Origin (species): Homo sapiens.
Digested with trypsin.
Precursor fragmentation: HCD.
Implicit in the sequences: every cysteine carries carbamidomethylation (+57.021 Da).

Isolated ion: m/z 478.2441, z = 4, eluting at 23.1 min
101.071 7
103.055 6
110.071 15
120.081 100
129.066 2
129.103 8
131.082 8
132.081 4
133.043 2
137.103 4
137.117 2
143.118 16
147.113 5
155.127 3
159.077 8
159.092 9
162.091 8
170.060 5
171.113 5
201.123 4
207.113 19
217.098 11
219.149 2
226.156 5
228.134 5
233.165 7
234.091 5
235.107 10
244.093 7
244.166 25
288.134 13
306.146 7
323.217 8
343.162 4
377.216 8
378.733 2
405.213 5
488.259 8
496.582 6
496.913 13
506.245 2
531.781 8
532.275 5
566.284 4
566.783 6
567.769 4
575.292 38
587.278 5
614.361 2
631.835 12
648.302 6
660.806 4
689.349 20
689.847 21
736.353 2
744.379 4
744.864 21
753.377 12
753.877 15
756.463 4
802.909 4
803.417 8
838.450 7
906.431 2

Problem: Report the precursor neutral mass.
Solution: 1908.947 Da; that is (m/z − 1.00728) times 4.

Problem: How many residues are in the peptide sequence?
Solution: It contains 17 residues.

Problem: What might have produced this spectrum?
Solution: FSAVQDISSHSHNKQPK (confident, 99%)

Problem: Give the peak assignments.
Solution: Q immonium at 101.071 | H immonium at 110.071 | F immonium at 120.081 | y1-H2O at 129.103 | int(SA-CO) at 131.082 | int(AV-CO) at 143.118 | y1 at 147.113 | int(SA) at 159.077 | int(AV) at 171.113 | int(IS) at 201.123 | a2 at 207.113 | b2-H2O at 217.098 | y2-H2O at 226.156 | int(VQ) at 228.134 | b2 at 235.107 | int(QD) at 244.093 | y2 at 244.166 | b3-H2O at 288.134 | b3 at 306.146 | int(VQD) at 343.162 | a4 at 377.216 | b4 at 405.213 | y8++ at 488.259 | y9++ at 531.781 | y10-H2O++ at 566.284 | y10-NH3++ at 566.783 | y10++ at 575.292 | y5 at 614.361 | y11++ at 631.835 | b6 at 648.302 | y12++ at 689.349 | y12++ iso1 at 689.847 | y13-H2O++ at 744.379 | y13-NH3++ at 744.864 | y13++ at 753.377 | y13++ iso1 at 753.877 | y14++ at 802.909 | y7 at 838.450